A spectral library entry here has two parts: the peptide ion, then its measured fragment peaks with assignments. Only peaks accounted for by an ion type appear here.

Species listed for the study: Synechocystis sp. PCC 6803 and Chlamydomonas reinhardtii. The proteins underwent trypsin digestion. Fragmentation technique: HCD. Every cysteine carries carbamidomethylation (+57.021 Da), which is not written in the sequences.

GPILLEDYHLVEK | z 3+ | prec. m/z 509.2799
1) 127.086 76 (a2)
2) 130.086 15 (y1-NH3)
3) 147.113 17 (y1)
4) 155.081 100 (b2)
5) 183.149 15 (internal PI-CO)
6) 199.180 42 (internal IL-CO)
7) 211.143 13 (internal PI)
8) 227.175 14 (internal IL)
9) 258.144 15 (y2-H2O)
10) 268.165 27 (b3)
11) 340.259 11 (internal ILL)
12) 488.309 18 (y4)
13) 573.292 28 (y9 2+)
14) 625.365 25 (y5)
15) 788.425 21 (y6)
16) 903.453 25 (y7)
17) 1032.495 28 (y8)
Chance of being right: 0.99

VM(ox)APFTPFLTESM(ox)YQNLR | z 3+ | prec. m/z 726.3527
1) 120.081 34 (imm F)
2) 175.118 24 (y1)
3) 247.111 63 (b2)
4) 318.147 28 (b3)
5) 346.175 23 (internal PFT)
6) 402.246 33 (y3)
7) 645.305 48 (b6-H2O)
8) 663.315 79 (b6)
9) 693.367 100 (y5)
10) 776.400 18 (y6-CH4SO)
11) 840.401 16 (y6)
12) 863.434 75 (y7-CH4SO)
13) 907.436 51 (b8)
14) 927.437 54 (y7)
15) 992.476 39 (y8-CH4SO)
16) 1056.477 30 (y8)
17) 1057.472 31 (y8 isotope)
18) 1093.523 73 (y9-CH4SO)
19) 1157.519 52 (y9)
Chance of being right: 0.99